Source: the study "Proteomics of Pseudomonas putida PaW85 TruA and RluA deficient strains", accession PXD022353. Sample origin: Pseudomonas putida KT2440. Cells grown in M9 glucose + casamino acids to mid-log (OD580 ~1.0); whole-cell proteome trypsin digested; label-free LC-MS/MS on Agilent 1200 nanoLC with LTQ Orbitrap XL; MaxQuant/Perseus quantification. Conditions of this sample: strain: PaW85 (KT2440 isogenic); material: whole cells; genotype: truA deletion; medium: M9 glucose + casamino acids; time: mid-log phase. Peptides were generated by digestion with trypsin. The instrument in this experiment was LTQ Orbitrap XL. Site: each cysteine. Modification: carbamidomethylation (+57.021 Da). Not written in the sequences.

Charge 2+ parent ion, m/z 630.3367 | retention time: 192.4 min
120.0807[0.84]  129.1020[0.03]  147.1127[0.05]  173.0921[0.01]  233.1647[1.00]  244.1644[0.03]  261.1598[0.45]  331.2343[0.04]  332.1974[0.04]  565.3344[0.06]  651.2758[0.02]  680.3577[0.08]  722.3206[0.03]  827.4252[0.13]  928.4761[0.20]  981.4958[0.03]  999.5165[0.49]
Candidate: FLATFDSFAIK - almost certain
Modifications: none | Chemical formula: C62H90N12O16 | Precursor error: -0.7 ppm | Explained intensity: 98% | Bond coverage: 7 of 10 | Protein: Thiol:disulfide interchange protein (dsbA, Q88RK2) | Taxon: Pseudomonas putida | Observed mass: 1258.659 Da | Stretches of unproven order: F1-L2, S7-F8, A9-I10
Peak labels:
120.0807[0.84] [F immonium]  129.1020[0.03] [y1-H2O]  147.1127[0.05] [y1]  173.0921[0.01] [internal AT]  233.1647[1.00] [a2]  244.1644[0.03] [?]  261.1598[0.45] [b2]  331.2343[0.04] [y3]  332.1974[0.04] [b3]  565.3344[0.06] [y5]  651.2758[0.02] [?]  680.3577[0.08] [y6]  722.3206[0.03] [?]  827.4252[0.13] [y7]  928.4761[0.20] [y8]  981.4958[0.03] [y9-H2O]  999.5165[0.49] [y9]